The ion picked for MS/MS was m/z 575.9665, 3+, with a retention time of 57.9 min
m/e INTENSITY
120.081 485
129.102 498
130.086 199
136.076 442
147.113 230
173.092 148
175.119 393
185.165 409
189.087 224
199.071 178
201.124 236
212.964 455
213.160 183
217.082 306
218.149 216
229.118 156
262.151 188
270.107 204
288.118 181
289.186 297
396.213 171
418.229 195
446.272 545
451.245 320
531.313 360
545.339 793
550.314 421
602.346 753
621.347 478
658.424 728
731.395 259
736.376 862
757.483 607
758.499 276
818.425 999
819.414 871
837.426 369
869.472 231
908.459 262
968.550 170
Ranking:
#1 RFFVADTASEALEAAK - 0.99
Modifications: none | Theoretical neutral mass: 1724.8733 Da | Mass error: +2.5 ppm | Share of listed intensity explained: 62% | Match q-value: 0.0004 | Protein match: Succinate-CoA ligase subunit beta (LOC283398, A5D9G3) | Residues: 58-73 | Species: Bos taurus | Specificity: one end was not made by the enzyme | Order taken from the database: R1-F3
Annotated peaks:
m/z 818.425: y8
m/z 819.414: b7-H2O
m/z 736.376: b6
m/z 602.346: y6
m/z 129.102: y1-H2O
m/z 120.081: F immonium
m/z 621.347: b5
m/z 550.314: b4
m/z 837.426: b7
m/z 531.313: y5
m/z 451.245: b3
m/z 217.082: internal DT
m/z 289.186: y3
m/z 908.459: b8
m/z 731.395: y7
m/z 201.124: y2-NH3
m/z 147.113: y1
m/z 189.087: internal DT-CO
m/z 218.149: y2
m/z 270.107: internal ADT-H2O
m/z 130.086: y1-NH3
m/z 418.229: y4
m/z 288.118: internal ADT
m/z 199.071: internal DT-H2O
m/z 173.092: internal TA

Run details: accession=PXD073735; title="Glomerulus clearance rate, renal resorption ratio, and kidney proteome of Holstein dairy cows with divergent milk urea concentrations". The sample was sourced from Bos taurus. Digest: trypsin. The instrument was Q Exactive HF.